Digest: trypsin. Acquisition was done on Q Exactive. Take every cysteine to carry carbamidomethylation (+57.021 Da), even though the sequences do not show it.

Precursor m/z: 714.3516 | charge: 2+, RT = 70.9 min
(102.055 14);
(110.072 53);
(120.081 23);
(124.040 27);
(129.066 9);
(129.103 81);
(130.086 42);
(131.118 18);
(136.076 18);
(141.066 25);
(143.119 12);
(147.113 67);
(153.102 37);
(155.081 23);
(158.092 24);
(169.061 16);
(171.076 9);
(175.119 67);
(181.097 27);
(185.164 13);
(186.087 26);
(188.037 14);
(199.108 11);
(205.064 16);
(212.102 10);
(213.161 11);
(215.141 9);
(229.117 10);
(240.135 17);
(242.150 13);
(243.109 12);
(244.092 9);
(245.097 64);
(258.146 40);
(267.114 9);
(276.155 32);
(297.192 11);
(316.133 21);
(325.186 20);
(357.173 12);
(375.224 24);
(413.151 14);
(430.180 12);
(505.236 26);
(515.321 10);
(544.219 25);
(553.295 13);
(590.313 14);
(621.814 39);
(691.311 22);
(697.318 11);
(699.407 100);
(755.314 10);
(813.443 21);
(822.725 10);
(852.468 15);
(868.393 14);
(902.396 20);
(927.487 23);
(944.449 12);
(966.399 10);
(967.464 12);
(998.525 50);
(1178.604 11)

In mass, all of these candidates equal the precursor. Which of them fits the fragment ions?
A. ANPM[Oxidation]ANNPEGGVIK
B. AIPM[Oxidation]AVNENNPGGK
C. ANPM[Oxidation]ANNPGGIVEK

Choice C, ANPM[Oxidation]ANNPGGIVEK. Count the b and y ions that match: 8 for A, 1 for B and 10 for C.

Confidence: 99%
Fragment ions: y7 at 699.407 | y1-H2O at 129.103 | y1 at 147.113 | y10 at 998.525 | y1-NH3 at 130.086 | y2-H2O at 258.146 | y12(2+) at 621.814 | y2 at 276.155 | b2 at 186.087 | internal PM[Oxidation]ANN at 544.219 | a2 at 158.092 | y3 at 375.224 | y9 at 927.487 | internal PM[Oxidation]A at 316.133 | y8 at 813.443 | internal PGGI at 325.186 | b2-NH3 at 169.061 | imm(E) at 102.055 | b4-NH3 at 413.151 | internal PGGIVE at 553.295 | b4 at 430.180 | internal PGG at 212.102